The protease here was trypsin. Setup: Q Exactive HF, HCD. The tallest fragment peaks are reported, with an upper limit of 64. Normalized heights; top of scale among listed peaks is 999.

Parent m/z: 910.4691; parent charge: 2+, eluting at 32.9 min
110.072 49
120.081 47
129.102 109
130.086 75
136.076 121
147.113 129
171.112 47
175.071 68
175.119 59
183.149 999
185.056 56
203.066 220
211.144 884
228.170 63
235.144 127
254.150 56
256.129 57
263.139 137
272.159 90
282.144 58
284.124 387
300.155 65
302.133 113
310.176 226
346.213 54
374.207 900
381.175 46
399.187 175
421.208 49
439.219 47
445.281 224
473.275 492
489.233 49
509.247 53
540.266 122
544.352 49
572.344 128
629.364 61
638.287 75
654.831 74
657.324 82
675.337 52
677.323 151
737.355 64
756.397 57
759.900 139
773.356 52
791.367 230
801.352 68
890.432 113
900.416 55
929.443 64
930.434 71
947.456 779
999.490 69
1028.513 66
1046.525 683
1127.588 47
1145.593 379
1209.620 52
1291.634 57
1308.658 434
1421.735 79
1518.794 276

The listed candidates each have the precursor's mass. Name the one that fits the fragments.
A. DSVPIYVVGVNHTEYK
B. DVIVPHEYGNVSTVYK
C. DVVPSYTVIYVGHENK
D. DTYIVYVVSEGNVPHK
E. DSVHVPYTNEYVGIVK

Option A. The counts of b and y ions that match are 19 for A, 2 for B, 1 for C, 1 for D and 5 for E.

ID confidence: confident
Fragment annotation: [(110.072, "Imm-H"), (129.102, "y1-H2O"), (130.086, "y1-NH3"), (136.076, "Imm-Y"), (147.113, "y1"), (175.071, "a2"), (183.149, "int(PI-CO)"), (185.056, "b2-H2O"), (203.066, "b2"), (211.144, "int(PI)"), (235.144, "int(YV-CO)"), (263.139, "int(YV)"), (284.124, "b3-H2O"), (302.133, "b3"), (310.176, "y2"), (374.207, "int(PIY)"), (381.175, "b4-H2O"), (399.187, "b4"), (421.208, "y3-H2O"), (439.219, "y3"), (473.275, "int(VPIY)"), (540.266, "y4"), (572.344, "int(PIYVV)"), (629.364, "int(PIYVVG)"), (654.831, "y11++"), (657.324, "b6-H2O"), (675.337, "b6"), (677.323, "y5"), (756.397, "b7-H2O"), (759.900, "y13++"), (773.356, "y6-H2O"), (791.367, "y6"), (890.432, "y7"), (929.443, "y8-H2O"), (930.434, "y8-NH3"), (947.456, "y8"), (1028.513, "y9-H2O"), (1046.525, "y9"), (1127.588, "y10-H2O"), (1145.593, "y10"), (1291.634, "y11-NH3"), (1308.658, "y11"), (1421.735, "y12"), (1518.794, "y13")]